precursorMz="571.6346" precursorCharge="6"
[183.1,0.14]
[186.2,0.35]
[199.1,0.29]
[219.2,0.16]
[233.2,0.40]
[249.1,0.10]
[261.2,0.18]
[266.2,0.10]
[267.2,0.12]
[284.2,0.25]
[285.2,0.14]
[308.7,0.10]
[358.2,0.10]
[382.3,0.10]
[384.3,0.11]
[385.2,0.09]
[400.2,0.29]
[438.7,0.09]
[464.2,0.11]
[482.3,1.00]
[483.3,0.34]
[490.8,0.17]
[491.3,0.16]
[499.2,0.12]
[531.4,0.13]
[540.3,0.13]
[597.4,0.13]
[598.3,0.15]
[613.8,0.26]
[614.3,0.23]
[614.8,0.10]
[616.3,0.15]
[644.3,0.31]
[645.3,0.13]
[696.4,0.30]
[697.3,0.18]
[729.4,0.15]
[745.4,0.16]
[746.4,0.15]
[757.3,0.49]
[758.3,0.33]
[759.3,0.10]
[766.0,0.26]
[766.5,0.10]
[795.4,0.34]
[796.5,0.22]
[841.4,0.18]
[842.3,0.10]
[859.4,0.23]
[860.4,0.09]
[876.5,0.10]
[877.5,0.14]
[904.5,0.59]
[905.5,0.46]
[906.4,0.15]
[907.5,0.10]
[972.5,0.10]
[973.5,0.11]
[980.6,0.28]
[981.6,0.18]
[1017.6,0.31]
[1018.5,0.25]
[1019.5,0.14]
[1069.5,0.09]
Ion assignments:
ion	m/z
y2 +HK	284.2
y3 +T	385.2
y4 +P	482.3
y5 +D	597.4
y6 +V	696.4
y7 +V	795.4
y9 +GK	980.6
y9++	490.8
y11++ +FV	613.8
b3 +FDH	400.2
b4++ +P	249.1
b5 +F	644.3
b6 +L	757.3
b7 +F	904.5
b8 +I	1017.6
y2-H2O	266.2
y2-NH3	267.2
a5	616.3
a6	729.4
a7	876.5
y4 M+1	483.3
b5 M+1	645.3
y7 M+1	796.5
y9 M+1	981.6
b8 M+1	1018.5
Suggested sequence: FDHPFLFIIFEEHTQSPIFVGKVVDPTHK [tentative, 50%] or FDHPFLFIIFEEHTQSPLFVGKVVDPTHK [tentative, 50%]

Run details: Taxonomy: Mus musculus. The protease used was trypsin. Fragment tolerance: 0.5 m/z.